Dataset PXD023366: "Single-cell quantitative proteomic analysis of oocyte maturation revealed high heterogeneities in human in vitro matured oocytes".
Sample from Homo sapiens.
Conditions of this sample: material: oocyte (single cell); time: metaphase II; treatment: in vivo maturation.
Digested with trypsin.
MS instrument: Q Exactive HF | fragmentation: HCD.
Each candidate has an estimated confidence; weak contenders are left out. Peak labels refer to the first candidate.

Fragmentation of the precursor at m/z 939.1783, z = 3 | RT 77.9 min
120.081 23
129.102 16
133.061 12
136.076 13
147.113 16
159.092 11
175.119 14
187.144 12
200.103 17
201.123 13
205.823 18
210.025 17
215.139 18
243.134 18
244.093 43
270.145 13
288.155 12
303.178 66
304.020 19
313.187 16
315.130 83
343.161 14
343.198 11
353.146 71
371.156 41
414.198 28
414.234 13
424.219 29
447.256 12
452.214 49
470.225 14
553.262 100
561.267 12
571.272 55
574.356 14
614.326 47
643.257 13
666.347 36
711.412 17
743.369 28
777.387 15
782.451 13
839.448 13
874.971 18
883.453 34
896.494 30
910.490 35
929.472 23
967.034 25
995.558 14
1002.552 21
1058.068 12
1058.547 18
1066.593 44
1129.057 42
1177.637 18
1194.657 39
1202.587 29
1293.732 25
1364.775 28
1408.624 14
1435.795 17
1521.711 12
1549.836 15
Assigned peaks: 129.102 -> y1-H2O+, 147.113 -> y1+, 187.144 -> y3++, 200.103 -> QA internal, 201.123 -> VT internal, 215.139 -> TL internal, 270.145 -> SVT-H2O internal, 288.155 -> SVT internal, 313.187 -> LQA internal, 343.161 -> a4+, 343.198 -> TLQ internal, 353.146 -> b4-H2O+, 371.156 -> b4+, 414.234 -> TLQA internal, 452.214 -> b5-H2O+, 470.225 -> b5+, 553.262 -> b6-H2O+, 571.272 -> b6+, 574.356 -> y5+, 666.347 -> b7-H2O+, 711.412 -> y6+, 782.451 -> y7+, 839.448 -> y16++, 874.971 -> y17++, 883.453 -> b9+, 896.494 -> y8+, 910.490 -> y18++, 967.034 -> y19++, 995.558 -> y9+, 1002.552 -> y20++, 1058.068 -> y21-NH3++, 1066.593 -> y10+, 1177.637 -> y11-NH3+, 1194.657 -> y11+, 1293.732 -> y12+, 1364.775 -> y13+, 1435.795 -> y14+, 1549.836 -> y15+
Interpretation: (pyro)-QTASVTLQAIAAQNAAVQAVNAHSNILK 0.99
PTMs: cyclisation to pyroglutamate on the N-terminus
Calculated mass: 2814.4988 Da
Precursor error: +5.1 ppm
Share of listed intensity explained: 60%
Backbone bonds with an ion: 21 of 27
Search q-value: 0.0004
Protein: MICOS complex subunit MIC60 (IMMT, Q16891)
Position in protein: 230-257
Taxon: Homo sapiens
Order not fixed by the main ion series: Q1-S4, L7-Q8, S24-N25